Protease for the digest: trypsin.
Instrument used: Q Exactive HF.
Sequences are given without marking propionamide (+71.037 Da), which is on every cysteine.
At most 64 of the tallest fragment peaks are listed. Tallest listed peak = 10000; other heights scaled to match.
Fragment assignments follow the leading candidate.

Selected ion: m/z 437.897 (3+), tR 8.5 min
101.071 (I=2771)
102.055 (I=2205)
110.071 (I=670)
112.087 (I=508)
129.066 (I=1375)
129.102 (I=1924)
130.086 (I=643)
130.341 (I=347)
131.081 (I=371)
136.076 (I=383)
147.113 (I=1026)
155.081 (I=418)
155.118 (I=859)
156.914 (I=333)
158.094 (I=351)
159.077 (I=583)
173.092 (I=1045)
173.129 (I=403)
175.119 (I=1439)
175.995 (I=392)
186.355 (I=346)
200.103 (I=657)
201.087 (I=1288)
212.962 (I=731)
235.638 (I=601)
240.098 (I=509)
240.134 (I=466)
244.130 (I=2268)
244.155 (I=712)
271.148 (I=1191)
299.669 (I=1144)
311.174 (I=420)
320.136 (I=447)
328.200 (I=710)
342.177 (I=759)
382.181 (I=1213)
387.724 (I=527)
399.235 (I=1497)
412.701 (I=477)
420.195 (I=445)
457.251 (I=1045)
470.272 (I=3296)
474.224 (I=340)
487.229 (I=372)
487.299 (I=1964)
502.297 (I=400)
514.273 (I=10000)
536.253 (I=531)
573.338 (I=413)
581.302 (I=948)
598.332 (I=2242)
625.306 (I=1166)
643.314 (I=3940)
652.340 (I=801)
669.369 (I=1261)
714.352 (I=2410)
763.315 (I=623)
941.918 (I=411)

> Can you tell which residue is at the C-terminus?
That is alanine (A).

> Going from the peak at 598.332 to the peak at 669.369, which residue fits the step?
Between the peaks lies a gap of 71.037, matching alanine (A), for which the residue mass is 71.037.

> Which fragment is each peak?
244.130  y3
457.251  y5
514.273  y6
643.314  y7
714.352  y8
328.200  b3
399.235  b4
470.272  b5
235.638  b5++
598.332  b6
299.669  b6++
669.369  b7
129.066  y2-H2O
625.306  y7-H2O
412.701  y9-H2O++
240.134  b2-NH3
311.174  b3-NH3
581.302  b6-NH3
652.340  b7-NH3
155.081  PG internal
173.092  AE-CO internal
200.103  QA internal
201.087  AE internal
342.177  QAAA internal
101.071  imm(Q)
102.055  imm(E)
112.087  imm(R-NH3)

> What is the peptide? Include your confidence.
KQAAAQAEGGRPGA
Conf.: almost certain, 99%
Other contenders: none

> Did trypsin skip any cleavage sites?
Cleavage did not occur after K1; the total is 1.